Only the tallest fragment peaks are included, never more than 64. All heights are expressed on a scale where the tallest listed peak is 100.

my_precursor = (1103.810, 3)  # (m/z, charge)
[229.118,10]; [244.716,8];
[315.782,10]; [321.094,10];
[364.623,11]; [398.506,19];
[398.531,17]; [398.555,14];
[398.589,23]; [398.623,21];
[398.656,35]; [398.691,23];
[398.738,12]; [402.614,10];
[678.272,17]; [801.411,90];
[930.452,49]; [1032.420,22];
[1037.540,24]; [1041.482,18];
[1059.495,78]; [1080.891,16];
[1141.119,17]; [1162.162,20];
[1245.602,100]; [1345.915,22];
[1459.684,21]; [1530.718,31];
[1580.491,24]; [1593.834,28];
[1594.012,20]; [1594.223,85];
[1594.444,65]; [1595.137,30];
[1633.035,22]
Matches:
1) VEDESMVEQQDGDMSVADVSVEEPEESIAR (prob. 0.60)
Precursor neutral mass: 3308.408 Da
Fragment annotation:
  229.118 b2
  801.411 y7
  930.452 y8
  1041.482 y9-H2O
  1059.495 y9
  1245.602 y11
  1459.684 y13
  1530.718 y14

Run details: The sample material stems from Schistosoma mansoni. Experimental condition: material: esophageal fragment of adult worm; time: adult, 45 days after mouse infection. Digest: trypsin. The spectra were recorded on Q Exactive HF.